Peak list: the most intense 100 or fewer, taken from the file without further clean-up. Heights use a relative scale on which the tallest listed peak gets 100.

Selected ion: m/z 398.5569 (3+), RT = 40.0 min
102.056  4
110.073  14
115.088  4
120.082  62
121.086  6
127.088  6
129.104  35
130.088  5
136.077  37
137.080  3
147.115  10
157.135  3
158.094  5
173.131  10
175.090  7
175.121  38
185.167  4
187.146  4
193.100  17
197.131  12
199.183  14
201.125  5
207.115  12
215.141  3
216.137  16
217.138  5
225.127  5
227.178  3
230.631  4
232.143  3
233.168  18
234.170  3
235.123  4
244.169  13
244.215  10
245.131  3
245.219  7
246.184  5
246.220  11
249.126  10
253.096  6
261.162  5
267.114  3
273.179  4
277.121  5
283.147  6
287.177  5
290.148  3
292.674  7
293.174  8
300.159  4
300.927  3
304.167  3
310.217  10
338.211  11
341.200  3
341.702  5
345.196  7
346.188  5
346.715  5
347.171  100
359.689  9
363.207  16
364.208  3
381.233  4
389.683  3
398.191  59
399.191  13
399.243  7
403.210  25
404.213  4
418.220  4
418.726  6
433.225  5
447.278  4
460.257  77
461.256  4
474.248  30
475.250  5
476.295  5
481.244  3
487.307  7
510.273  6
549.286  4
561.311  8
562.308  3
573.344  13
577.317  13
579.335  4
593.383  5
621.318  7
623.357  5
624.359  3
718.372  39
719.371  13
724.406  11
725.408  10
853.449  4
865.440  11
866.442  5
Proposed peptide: ISKFPFAGNGR (high)
Molecular formula: C55H84N16O14
Mass error: +11.4 ppm
Bonds covered: 9 of 10
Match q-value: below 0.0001
Order taken from the database: I1-S2
Matched peaks:
- immonium F, 120.082
- immonium F M+1, 121.086
- y1-NH3, 158.094
- a2, 173.131
- y1, 175.121
- b2, 201.125
- y2, 232.143
- b5(2+), 287.177
- internal-SKF-H2O, 345.196
- y3, 346.188
- y7(2+), 359.689
- internal-SKF, 363.207
- internal-SKF M+1, 364.208
- y4, 403.210
- y4 M+1, 404.213
- y8(2+), 433.225
- y5, 474.248
- y5 M+1, 475.250
- b4, 476.295
- b10(2+), 510.273
- b5, 573.344
- y6, 621.318
- y7, 718.372
- y7 M+1, 719.371
- y8, 865.440
- y8 M+1, 866.442

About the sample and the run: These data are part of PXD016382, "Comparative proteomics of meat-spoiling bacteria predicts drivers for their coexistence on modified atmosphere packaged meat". Digestion protease: trypsin. Fragmentation by HCD; spectra measured on Q Exactive HF-X.